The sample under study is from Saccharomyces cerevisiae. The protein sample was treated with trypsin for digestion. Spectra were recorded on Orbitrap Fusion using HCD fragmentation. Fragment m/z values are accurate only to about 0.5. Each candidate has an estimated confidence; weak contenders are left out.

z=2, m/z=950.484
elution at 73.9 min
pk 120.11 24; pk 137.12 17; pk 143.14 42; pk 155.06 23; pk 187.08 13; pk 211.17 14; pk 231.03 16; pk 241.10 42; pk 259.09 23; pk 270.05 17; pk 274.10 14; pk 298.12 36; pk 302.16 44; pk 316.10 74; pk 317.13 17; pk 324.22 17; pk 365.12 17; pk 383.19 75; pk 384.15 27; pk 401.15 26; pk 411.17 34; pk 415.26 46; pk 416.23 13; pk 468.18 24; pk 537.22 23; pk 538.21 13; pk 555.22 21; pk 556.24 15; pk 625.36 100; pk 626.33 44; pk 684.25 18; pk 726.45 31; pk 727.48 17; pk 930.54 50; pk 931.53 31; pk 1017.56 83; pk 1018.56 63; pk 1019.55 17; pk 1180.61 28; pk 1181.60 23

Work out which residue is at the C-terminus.
It is lysine (K).

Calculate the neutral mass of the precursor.
Subtract 1.00728 from the m/z and multiply the result by 2: 1898.953 Da.

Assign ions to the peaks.
155.06 y1 +K[Label:13C(6)15N(2)], 302.16 y2 +F, 415.26 y3 +L, 625.36 y5 +PI, 726.45 y6 +T, 930.54 y8 +GF, 1017.56 y9 +S, 1180.61 y10 +Y, 259.09 b2 +EE, 316.10 b3 +G, 137.12 y1-H2O, 241.10 b2-H2O, 298.12 b3-H2O, 411.17 b4-H2O, 468.18 b5-H2O, 555.22 b6-H2O, 231.03 a2, 401.15 a4, 120.11 immonium F, 416.23 y3 isotope, 626.33 y5 isotope, 727.48 y6 isotope, 931.53 y8 isotope, 1018.56 y9 isotope, 1181.60 y10 isotope

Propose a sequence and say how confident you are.
EEGIGSFYSGFTPILFK[Label:13C(6)15N(2)], 99%

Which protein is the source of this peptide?
Mitochondrial phosphate carrier protein (MIR1, P23641), residues 163 to 179.

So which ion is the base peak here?
At m/z 625.36 the ion is y5, which denotes the last 5 residues (PILFK), charge 1+.

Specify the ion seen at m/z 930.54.
The signal at m/z 930.54 corresponds to y8, namely the last 8 residues (GFTPILFK), charge 1+.

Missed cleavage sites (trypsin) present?
It has none.